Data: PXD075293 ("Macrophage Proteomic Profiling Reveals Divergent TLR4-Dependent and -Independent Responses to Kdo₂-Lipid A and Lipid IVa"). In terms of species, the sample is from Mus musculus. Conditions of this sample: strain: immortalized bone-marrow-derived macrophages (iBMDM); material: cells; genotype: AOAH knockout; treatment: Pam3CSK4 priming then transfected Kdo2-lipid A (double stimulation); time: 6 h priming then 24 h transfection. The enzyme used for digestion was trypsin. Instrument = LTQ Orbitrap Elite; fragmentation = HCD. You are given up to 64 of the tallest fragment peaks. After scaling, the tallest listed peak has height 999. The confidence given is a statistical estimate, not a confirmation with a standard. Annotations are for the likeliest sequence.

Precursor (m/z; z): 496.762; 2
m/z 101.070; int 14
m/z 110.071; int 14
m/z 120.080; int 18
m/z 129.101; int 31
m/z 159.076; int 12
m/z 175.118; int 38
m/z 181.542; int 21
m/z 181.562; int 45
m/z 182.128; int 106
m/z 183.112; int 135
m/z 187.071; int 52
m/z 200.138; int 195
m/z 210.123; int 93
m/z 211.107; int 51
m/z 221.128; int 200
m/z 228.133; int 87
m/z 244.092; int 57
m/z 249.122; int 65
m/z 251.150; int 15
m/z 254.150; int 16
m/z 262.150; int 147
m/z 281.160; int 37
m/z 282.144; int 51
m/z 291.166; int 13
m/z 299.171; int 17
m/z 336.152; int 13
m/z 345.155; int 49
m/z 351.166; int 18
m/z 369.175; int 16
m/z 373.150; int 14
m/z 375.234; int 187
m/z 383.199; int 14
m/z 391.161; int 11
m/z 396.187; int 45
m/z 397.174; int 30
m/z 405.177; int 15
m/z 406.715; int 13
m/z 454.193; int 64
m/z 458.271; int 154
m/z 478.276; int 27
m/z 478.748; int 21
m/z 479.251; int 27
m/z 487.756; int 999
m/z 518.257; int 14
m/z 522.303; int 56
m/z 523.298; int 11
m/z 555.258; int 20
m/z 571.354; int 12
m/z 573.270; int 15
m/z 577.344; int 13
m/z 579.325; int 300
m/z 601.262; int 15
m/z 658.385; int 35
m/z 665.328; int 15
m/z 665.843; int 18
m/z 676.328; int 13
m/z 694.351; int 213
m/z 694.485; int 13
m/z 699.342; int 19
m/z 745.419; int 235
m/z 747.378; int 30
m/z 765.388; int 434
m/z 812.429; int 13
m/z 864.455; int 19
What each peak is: 101.070: a1 | 120.080: immonium F | 159.076: internal-AD-CO | 175.118: y1 | 187.071: internal-AD | 200.138: a2 | 210.123: b2-H2O | 211.107: b2-NH3 | 228.133: b2 | 244.092: internal-ADG | 262.150: y2 | 281.160: b3-H2O | 282.144: b3-NH3 | 299.171: b3 | 375.234: y3 | 383.199: y7²⁺ | 391.161: internal-ADGF | 396.187: b4-H2O | 397.174: b4-NH3 | 454.193: b5-NH3 | 487.756: parent-H2O²⁺ | 522.303: y4 | 579.325: y5 | 601.262: b6-NH3 | 694.351: y6 | 747.378: y7-H2O | 765.388: y7 | 864.455: y8
ID: QVADGFISR, confident, 99%
PTMs: none
Calculated monoisotopic mass: 991.5087 Da
Matched intensity: 69%
Backbone bonds with an ion: 8 of 8
Protein: Macrophage-capping protein (Capg, P24452)
Order taken from the database: none